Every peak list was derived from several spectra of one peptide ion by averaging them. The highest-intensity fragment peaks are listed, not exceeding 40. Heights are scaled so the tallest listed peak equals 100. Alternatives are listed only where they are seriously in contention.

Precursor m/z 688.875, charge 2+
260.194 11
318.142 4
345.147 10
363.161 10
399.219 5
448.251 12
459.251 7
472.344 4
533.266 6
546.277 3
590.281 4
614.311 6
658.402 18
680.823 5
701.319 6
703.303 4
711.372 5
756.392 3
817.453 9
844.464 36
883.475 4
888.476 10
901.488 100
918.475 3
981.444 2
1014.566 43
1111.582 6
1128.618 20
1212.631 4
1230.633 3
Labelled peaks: 901.488 = y9 | 1014.566 = y10 | 844.464 = y8 | 1128.618 = y11 | 658.402 = y6 | 260.194 = y2 | 345.147 = b3-H2O | 363.161 = b3 | 1111.582 = y11-NH3 | 533.266 = b5 | 701.319 = b7-H2O | 399.219 = internal-GELV | 590.281 = b6 | 883.475 = y9-H2O | 472.344 = y4 | 1212.631 = b12-H2O | 1230.633 = b12
First choice: FTNLGGEGELVLK - confident, 99%
Theoretical neutral mass: 1375.7347 Da

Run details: Organism of origin: Zea mays. Precursor fragmentation: CID.